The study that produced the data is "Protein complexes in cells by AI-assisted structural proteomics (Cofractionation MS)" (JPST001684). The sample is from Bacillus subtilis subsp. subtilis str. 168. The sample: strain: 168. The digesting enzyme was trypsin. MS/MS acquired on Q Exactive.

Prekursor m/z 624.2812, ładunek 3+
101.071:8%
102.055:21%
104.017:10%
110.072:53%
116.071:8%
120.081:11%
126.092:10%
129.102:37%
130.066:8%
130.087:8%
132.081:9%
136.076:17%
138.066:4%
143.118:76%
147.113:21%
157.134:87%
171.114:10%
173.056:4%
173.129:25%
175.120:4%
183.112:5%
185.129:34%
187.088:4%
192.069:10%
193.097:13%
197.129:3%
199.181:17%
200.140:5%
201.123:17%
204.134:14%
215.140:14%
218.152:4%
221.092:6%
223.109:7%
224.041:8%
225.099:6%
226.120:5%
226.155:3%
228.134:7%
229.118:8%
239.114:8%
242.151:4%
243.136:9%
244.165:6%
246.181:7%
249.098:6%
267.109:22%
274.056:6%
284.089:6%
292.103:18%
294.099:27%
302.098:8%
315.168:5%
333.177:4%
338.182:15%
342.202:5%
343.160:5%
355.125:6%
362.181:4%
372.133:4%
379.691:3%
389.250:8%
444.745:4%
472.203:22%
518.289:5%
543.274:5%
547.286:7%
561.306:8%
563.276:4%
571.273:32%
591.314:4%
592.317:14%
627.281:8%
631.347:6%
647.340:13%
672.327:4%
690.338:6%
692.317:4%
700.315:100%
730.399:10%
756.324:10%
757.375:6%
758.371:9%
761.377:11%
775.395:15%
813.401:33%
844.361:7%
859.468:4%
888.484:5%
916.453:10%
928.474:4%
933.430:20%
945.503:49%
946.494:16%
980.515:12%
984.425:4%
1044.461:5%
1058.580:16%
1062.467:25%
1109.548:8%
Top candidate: M(+15.99)SHISTGGGASLEFM(+15.99)EGK
Confidence in the match: 0.90
Monoisotopic mass: 1869.8237 Da
Precursor mass error: -1.0 ppm
Intensity explained: 16%
Bonds covered: 7 of 17
Protein: Phosphoglycerate kinase (pgk, P40924)
Location: 366-383
Protein's organism: Bacillus subtilis
Observed mass: 1869.822 Da
Labelled peaks: 110.072 = imm. H, 129.102 = y1-H2O, 102.055 = imm. E, 147.113 = y1, 204.134 = y2, 120.081 = imm. F, 756.324 = y6, 130.087 = y1-NH3, 627.281 = y5, 844.361 = b9, 315.168 = y3-H2O, 333.177 = y3, 372.133 = b3, 984.425 = b11-H2O